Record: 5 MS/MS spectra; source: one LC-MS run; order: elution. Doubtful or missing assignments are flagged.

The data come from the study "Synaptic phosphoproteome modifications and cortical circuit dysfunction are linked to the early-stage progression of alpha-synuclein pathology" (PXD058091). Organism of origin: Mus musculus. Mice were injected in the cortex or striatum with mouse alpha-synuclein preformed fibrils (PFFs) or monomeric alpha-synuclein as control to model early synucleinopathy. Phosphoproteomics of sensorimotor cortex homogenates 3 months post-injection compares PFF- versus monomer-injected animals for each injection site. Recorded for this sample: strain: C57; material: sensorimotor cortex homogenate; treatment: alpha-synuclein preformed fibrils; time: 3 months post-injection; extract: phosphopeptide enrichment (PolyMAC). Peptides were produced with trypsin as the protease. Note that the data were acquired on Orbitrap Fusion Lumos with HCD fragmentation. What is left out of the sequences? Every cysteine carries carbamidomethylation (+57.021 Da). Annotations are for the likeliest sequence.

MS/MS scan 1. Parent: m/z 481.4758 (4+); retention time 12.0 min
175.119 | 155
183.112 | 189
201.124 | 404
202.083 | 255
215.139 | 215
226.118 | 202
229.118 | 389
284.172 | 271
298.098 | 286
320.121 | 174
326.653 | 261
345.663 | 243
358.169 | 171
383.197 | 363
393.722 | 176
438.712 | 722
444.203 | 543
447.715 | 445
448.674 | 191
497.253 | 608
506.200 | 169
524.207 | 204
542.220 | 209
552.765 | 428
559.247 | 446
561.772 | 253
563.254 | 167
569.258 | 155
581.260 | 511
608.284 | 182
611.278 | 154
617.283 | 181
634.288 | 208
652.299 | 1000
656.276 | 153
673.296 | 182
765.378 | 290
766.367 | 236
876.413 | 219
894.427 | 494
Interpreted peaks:
| m/z | ion |
|---|---|
| 284.172 | y(2) |
| 444.203 | y(3) |
| 581.260 | y(4) |
| 652.299 | y(5) |
| 326.653 | y(5)(2+) |
| 765.378 | y(6) |
| 383.197 | y(6)(2+) |
| 894.427 | y(7) |
| 447.715 | y(7)(2+) |
| 497.253 | y(8)(2+) |
| 561.772 | y(9)(2+) |
| 202.083 | b(2) |
| 559.247 | b(6) |
| 673.296 | b(7) |
| 563.254 | y(4)-H2O |
| 876.413 | y(7)-H2O |
| 438.712 | y(7)-H2O(2+) |
| 552.765 | y(9)-H2O(2+) |
| 617.283 | y(10)-NH3(2+) |
| 542.220 | b(6)-NH3 |
| 201.124 | internal-EV-CO |
| 229.118 | internal-EV |
| 298.098 | internal-HC |
| 358.169 | internal-NKN(+0.98) |
Call: SNKN(+0.98)GGNQEVEIAHCHK, 85%
Protein: cAMP-dependent protein kinase type II-alpha regulatory subunit (Prkar2a, P12367)

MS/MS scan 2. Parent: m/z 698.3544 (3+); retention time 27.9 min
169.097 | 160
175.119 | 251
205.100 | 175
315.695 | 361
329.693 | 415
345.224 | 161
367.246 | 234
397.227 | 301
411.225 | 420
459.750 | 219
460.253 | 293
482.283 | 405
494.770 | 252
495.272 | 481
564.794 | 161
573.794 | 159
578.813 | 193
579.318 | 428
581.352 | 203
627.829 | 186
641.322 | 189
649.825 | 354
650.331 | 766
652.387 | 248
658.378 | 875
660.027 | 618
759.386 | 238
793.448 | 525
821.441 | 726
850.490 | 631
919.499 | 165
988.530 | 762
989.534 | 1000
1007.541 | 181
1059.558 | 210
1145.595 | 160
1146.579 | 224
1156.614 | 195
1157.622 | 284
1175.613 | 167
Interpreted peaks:
| m/z | ion |
|---|---|
| 175.119 | y(1) |
| 345.224 | y(3) |
| 482.283 | y(4) |
| 581.352 | y(5) |
| 652.387 | y(6) |
| 850.490 | y(8) |
| 367.246 | b(3) |
| 658.378 | b(6) |
| 329.693 | b(6)(2+) |
| 821.441 | b(7) |
| 411.225 | b(7)(2+) |
| 459.750 | b(8)(2+) |
| 989.534 | b(9) |
| 495.272 | b(9)(2+) |
| 1145.595 | b(11)-H3PO4 |
| 793.448 | a(7) |
| 169.097 | internal-PA |
Call: PIRPGHYPASS(+79.97)PTAVHAVR, 95%

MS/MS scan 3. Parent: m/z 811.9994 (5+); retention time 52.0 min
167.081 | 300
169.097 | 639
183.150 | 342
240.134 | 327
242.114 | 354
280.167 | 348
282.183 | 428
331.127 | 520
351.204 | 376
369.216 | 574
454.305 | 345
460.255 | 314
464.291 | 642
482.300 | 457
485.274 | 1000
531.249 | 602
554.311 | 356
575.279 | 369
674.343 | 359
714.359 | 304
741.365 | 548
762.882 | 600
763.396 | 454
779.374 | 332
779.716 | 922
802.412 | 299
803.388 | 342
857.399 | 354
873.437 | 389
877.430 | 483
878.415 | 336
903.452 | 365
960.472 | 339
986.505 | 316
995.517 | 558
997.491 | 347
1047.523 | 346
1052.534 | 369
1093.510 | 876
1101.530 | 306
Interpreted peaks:
| m/z | ion |
|---|---|
| 460.255 | y(4) |
| 575.279 | y(5) |
| 674.343 | y(6) |
| 802.412 | y(7) |
| 903.452 | y(8) |
| 960.472 | y(9) |
| 1047.523 | y(10) |
Call: GGTPAGSTRGS(+79.97)PTRPNPPVRNLHQSGFSLSGTQVDEGVR at M+2, 30%; GGT(+79.97)PAGSTRGSPTRPNPPVRNLHQSGFSLSGTQVDEGVR at M+2, 15%

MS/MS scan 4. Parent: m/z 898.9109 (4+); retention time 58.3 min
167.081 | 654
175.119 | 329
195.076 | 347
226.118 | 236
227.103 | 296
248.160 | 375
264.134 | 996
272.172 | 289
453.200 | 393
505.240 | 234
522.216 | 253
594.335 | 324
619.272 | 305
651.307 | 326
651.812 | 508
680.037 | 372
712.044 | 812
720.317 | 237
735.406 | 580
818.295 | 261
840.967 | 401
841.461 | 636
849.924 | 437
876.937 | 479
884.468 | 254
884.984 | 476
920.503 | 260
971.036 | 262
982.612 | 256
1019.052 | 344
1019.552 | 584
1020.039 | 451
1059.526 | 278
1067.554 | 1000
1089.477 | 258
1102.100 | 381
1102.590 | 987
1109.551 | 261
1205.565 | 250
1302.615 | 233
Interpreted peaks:
| m/z | ion |
|---|---|
| 175.119 | y(1) |
| 272.172 | y(2) |
| 840.967 | y(16)(2+) |
| 1019.052 | y(20)(2+) |
| 818.295 | b(7) |
| 720.317 | b(7)-H3PO4 |
| 1019.552 | y(20)(2+) M+1 |
Call: TPS(+79.97)PPEEPS(+79.97)PLPS(+79.97)PTASPNHTLAPASPAPVRPR, 55%; T(+79.97)PSPPEEPS(+79.97)PLPS(+79.97)PTASPNHTLAPASPAPVRPR, 25%

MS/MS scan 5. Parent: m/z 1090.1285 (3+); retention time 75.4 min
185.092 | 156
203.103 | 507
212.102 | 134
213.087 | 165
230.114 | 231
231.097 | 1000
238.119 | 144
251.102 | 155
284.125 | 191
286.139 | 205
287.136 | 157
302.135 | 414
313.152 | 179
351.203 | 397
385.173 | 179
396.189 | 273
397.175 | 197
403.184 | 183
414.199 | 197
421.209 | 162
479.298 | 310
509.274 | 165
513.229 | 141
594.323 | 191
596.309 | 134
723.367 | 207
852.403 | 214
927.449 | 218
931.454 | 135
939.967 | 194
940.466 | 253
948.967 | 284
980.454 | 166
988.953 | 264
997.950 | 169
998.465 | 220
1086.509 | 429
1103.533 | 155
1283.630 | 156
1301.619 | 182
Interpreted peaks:
| m/z | ion |
|---|---|
| 351.203 | y(3) |
| 479.298 | y(4) |
| 594.323 | y(5) |
| 723.367 | y(6) |
| 852.403 | y(7) |
| 231.097 | b(2) |
| 302.135 | b(3) |
| 403.184 | b(4) |
| 213.087 | b(2)-H2O |
| 284.125 | b(3)-H2O |
| 385.173 | b(4)-H2O |
| 513.229 | b(5)-H2O |
| 203.103 | a(2) |
| 212.102 | internal-TQ-H2O |
| 230.114 | internal-TQ |
| 286.139 | internal-GLD |
| 287.136 | internal-TQG |
| 414.199 | internal-QGLD |
Call: TEATQGLDYVPS(+79.97)AGTIS(+79.97)PTS(+79.97)SLEEDKGFK, 10%; TEATQGLDYVPS(+79.97)AGTIS(+79.97)PTSS(+79.97)LEEDKGFK, 10%; TEATQGLDY(+79.97)VPSAGTIS(+79.97)PTS(+79.97)SLEEDKGFK, 5%; TEATQGLDYVPSAGTIS(+79.97)PTS(+79.97)S(+79.97)LEEDKGFK, 5%